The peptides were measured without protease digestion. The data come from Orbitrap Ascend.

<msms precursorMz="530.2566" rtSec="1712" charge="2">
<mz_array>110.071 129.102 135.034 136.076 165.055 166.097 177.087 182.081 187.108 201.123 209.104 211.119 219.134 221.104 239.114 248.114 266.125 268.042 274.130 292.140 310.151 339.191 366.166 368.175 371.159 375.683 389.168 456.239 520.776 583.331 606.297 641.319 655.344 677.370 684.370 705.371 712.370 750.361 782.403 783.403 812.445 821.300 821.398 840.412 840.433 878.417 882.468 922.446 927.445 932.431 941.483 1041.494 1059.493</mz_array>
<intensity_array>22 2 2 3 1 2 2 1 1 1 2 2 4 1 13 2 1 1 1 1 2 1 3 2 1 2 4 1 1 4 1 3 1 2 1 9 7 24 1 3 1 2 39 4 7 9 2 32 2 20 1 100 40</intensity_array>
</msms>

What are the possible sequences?
HTAPMRPSY, 0.99

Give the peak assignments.
821.398 (y7) | 922.446 (y8) | 750.361 (y6) | 110.071 (immonium H) | 239.114 (b2) | 136.076 (immonium Y) | 366.166 (y3) | 211.119 (a2) | 375.683 (y6(2+)) | 310.151 (b3) | 456.239 (int. APMR) | 292.140 (b3-18) | 221.104 (b2-18) | 182.081 (y1)

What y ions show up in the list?
y1, y3, y6, y7 and y8.

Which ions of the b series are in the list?
b2 and b3.

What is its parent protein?
Tensin-1 (TNS1, Q9HBL0), residues 699 to 707.